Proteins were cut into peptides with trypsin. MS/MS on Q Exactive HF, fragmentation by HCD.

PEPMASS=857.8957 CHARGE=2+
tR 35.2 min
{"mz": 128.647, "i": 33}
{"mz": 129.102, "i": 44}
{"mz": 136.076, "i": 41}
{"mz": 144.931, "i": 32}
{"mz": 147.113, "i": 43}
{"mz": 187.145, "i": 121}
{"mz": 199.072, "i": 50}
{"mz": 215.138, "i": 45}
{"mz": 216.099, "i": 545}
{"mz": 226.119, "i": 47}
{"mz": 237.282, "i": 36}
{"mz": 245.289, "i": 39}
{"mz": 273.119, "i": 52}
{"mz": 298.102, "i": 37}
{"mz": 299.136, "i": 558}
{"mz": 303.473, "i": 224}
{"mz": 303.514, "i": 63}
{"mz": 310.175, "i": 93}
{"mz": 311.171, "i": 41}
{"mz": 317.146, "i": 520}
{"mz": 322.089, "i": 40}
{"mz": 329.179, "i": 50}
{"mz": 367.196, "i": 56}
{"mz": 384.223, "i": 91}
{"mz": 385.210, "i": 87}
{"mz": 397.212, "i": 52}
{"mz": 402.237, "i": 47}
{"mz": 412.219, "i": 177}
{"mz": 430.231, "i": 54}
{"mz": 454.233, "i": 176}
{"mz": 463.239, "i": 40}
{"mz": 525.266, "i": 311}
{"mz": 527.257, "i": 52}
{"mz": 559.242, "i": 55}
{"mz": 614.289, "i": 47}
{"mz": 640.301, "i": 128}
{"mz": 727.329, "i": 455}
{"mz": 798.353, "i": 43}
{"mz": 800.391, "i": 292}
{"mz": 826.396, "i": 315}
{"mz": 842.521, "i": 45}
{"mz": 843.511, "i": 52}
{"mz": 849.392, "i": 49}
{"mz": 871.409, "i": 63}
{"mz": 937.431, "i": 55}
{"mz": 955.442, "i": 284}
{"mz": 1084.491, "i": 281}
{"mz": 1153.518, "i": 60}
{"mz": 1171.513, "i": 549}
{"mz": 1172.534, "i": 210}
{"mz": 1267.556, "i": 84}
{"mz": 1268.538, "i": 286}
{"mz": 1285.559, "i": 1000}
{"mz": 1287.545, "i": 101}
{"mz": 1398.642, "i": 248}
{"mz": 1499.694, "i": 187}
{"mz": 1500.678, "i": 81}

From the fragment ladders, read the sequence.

The neutral mass of the precursor (m/z 857.8957, 2+) is 1713.777 Da.

Start at 19.018 (water plus a proton) and follow the y series from the C-terminus:
y1 147.113: +128.095 = K
y2 310.175: +163.062 = Y
y3 397.212: +87.037 = S
y4 454.233: +57.021 = G
y5 525.266: +71.033 = A
y6 640.301: +115.035 = D
y7 727.329: +87.028 = S
y8 826.396: +99.067 = V
y9 955.442: +129.046 = E
y10 1084.491: +129.049 = E
y11 1171.513: +87.022 = S
y12 1285.559: +114.046 = N
y13 1398.642: +113.083 = L/I
y14 1499.694: +101.052 = T
Going from the last y ion to the whole peptide (MH+): 215.09 = a gap that may be N + T, or Q + S (this step gives no order)

b ladder as read from the N-terminus, with a proton (1.007) as the base:
b2 216.099: +215.092 = a gap that may be N + T, or Q + S (this step gives no order)
b3 317.146: +101.047 = T
b4 430.231: +113.085 = L/I

Partial sequence: {215.092}TLNSEEVSDAGSYK. I and L are not distinguished.

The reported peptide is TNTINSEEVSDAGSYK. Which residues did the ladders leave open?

- TN: calculated 215.091, observed 215.092
Whole peptide: calculated 1713.769 Da, measured 1713.777.

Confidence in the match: very high
Marked peaks: 147.11 y1 | 310.18 y2 | 397.21 y3 | 454.23 y4 | 525.27 y5 | 640.30 y6 | 727.33 y7 | 826.40 y8 | 955.44 y9 | 1084.49 y10 | 1171.51 y11 | 1285.56 y12 | 1398.64 y13 | 1499.69 y14 | 216.10 b2 | 317.15 b3 | 430.23 b4 | 129.10 y1-H2O | 937.43 y9-H2O | 1153.52 y11-H2O | 1267.56 y12-H2O | 1268.54 y12-NH3 | 199.07 b2-NH3 | 299.14 b3-H2O | 412.22 b4-H2O | 614.29 b6-NH3 | 402.24 a4 | 849.39 parent-NH3++ | 187.15 internal TI-CO | 215.14 internal TI | 136.08 Imm-Y